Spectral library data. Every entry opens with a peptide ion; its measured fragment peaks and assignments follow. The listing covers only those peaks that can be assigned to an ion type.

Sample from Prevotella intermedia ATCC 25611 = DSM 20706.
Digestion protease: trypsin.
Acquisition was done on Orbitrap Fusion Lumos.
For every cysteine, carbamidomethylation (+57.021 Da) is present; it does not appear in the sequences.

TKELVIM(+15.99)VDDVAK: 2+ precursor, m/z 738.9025
129.1020 | 100% = y1-H2O; 130.0860 | 9% = y1-NH3; 147.1127 | 18% = y1; 212.1389 | 11% = b2-H2O;
218.1499 | 23% = y2; 230.1501 | 40% = b2; 286.1403 | 10% = internal DVA; 317.2186 | 12% = y3;
341.1821 | 17% = b3-H2O; 342.2026 | 12% = internal ELV; 359.1928 | 42% = b3; 432.2462 | 14% = y4;
472.2778 | 13% = b4; 543.3487 | 10% = a5; 547.2736 | 13% = y5; 571.3470 | 15% = b5;
646.3399 | 12% = y6; 729.3804 | 13% = y7-CH4SO; 793.3785 | 21% = y7; 842.4623 | 36% = y8-CH4SO;
906.4603 | 36% = y8; 941.5325 | 19% = y9-CH4SO; 1005.5302 | 22% = y9; 1054.6147 | 19% = y10-CH4SO;
1118.6129 | 12% = y10; 1183.6565 | 22% = y11-CH4SO; 1247.6552 | 26% = y11
Est. probability: 99%

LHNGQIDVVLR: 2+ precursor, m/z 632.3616
110.0708 | 20% = imm H; 175.1185 | 14% = y1; 201.1229 | 11% = internal ID-CO; 223.1549 | 17% = a2;
229.1180 | 9% = internal ID; 251.1498 | 64% = b2; 252.1087 | 8% = internal HN; 365.1924 | 11% = b3;
486.3391 | 19% = y4; 567.3073 | 15% = y10-NH3^2; 575.8192 | 40% = y10^2; 601.3653 | 9% = y5;
623.8492 | 6% = precursor-NH3^2; 714.4500 | 9% = y6; 842.5082 | 6% = y7; 899.5289 | 33% = y8;
996.5460 | 15% = y9-NH3; 1013.5718 | 100% = y9
Est. probability: 99%

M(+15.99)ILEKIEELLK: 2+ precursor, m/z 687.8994
129.1019 | 31% = y1-H2O; 130.0859 | 18% = y1-NH3; 147.1124 | 44% = y1; 197.1282 | 16% = b2-CH4SO;
215.1387 | 13% = internal LE-CO; 233.1316 | 100% = a2; 243.1337 | 16% = internal LE; 260.1968 | 26% = y2;
261.1266 | 49% = b2; 372.1768 | 21% = internal IEE; 374.2107 | 31% = b3; 557.8407 | 15% = y9^2;
613.3588 | 19% = y5-H2O; 631.3641 | 18% = y5; 655.9006 | 44% = precursor-CH4SO^2; 744.4484 | 28% = y6;
872.5458 | 32% = y7; 1001.5884 | 39% = y8; 1002.5148 | 13% = b8; 1114.6726 | 54% = y9;
1115.6025 | 13% = b9
Est. probability: 99%

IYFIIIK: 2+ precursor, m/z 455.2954
84.0805 | 4% = imm K-NH3; 86.0961 | 100% = imm L/I; 120.0806 | 6% = imm F; 129.1019 | 13% = y1-H2O;
130.0860 | 6% = y1-NH3; 136.0754 | 63% = imm Y; 147.1125 | 18% = y1; 199.1803 | 7% = internal II-CO;
227.1753 | 8% = internal II; 233.1647 | 11% = internal FI-CO; 242.1861 | 4% = y2-H2O; 249.1596 | 43% = a2;
260.1967 | 27% = y2; 261.1596 | 33% = internal FI; 277.1545 | 10% = b2; 283.1442 | 6% = internal YF-CO;
311.1389 | 27% = internal YF; 340.2603 | 2% = internal III; 373.2809 | 19% = y3; 374.2437 | 21% = internal FII;
424.2230 | 30% = b3; 486.3646 | 8% = y4; 487.3277 | 3% = internal FIII; 509.3115 | 4% = a4;
537.3071 | 9% = b4; 633.4330 | 27% = y5; 796.4958 | 18% = y6
Est. probability: 99%

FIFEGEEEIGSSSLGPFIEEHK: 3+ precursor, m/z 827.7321
120.0804 | 66% = imm F; 187.0711 | 9% = internal EG; 233.1646 | 100% = a2; 249.1232 | 11% = internal FE-CO;
259.0923 | 10% = internal EE; 261.1596 | 43% = b2; 277.1179 | 22% = internal FE; 284.1716 | 18% = y2;
316.1141 | 10% = internal EGE; 334.1401 | 10% = internal FEG; 395.2033 | 9% = y3-H2O; 445.1584 | 14% = internal EGEE;
542.2574 | 17% = y4; 655.3420 | 15% = y5; 802.4094 | 9% = y6; 899.4621 | 34% = y7;
956.4835 | 64% = y8; 981.4213 | 10% = b8; 1069.5667 | 17% = y9; 1156.6002 | 20% = y10;
1243.6333 | 17% = y11; 1330.6624 | 14% = y12; 1387.6849 | 53% = y13; 1500.7665 | 13% = y14
Est. probability: 99%